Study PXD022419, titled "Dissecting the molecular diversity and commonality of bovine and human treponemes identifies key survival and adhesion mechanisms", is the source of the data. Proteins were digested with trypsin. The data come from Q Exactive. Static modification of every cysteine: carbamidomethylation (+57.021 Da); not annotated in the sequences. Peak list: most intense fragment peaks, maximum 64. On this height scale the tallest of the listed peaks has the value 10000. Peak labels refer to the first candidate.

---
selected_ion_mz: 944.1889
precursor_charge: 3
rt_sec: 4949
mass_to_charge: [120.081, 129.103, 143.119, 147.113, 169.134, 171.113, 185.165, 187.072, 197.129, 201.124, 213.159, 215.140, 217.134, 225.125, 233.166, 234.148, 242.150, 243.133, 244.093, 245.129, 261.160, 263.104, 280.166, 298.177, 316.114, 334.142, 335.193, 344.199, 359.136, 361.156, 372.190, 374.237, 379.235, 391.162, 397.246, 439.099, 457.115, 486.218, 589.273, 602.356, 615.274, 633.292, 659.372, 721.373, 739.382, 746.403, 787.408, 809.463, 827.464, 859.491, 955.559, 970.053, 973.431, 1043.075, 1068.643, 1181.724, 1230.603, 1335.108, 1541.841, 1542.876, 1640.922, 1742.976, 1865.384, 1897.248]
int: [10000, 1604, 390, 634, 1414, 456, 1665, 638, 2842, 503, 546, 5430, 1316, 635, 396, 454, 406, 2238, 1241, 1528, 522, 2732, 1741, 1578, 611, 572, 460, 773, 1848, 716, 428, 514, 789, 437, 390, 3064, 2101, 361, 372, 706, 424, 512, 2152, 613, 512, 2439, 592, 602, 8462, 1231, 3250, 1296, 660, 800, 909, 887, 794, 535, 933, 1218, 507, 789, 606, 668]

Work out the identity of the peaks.
Imm-F = 120.081 | y1-18 = 129.103 | internal GI-28 = 143.119 | y1 = 147.113 | internal PV-28 = 169.134 | internal GI = 171.113 | internal VL-28 = 185.165 | internal DA = 187.072 | internal PV = 197.129 | internal VT = 201.124 | internal VL = 213.159 | a2 = 215.140 | internal FP-28 = 217.134 | b2-18 = 225.125 | internal LF-28 = 233.166 | internal AGI = 242.150 | b2 = 243.133 | internal DAG = 244.093 | internal FP = 245.129 | internal LF = 261.160 | internal FD = 263.104 | internal PVT-18 = 280.166 | internal PVT = 298.177 | internal FDA = 334.142 | internal FPV = 344.199 | internal TVC = 361.156 | b3-18 = 372.190 | y3 = 374.237 | internal FDAG = 391.162 | internal PVTV = 397.246 | y5 = 602.356 | b6-18 = 615.274 | b6 = 633.292 | y6 = 659.372 | y8-18 = 809.463 | y8 = 827.464 | y9 = 955.559 | y19^2 = 1043.075 | y10 = 1068.643 | y11 = 1181.724 | y14 = 1541.841 | y15 = 1640.922

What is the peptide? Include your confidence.
1. ELFDAGIFPVTVCTVLLKPAGLDNLK: high, 99%

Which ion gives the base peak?
The ion Imm-F gives the peak at m/z 120.081; it corresponds to the immonium ion of phenylalanine.

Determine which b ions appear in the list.
b2 and b6.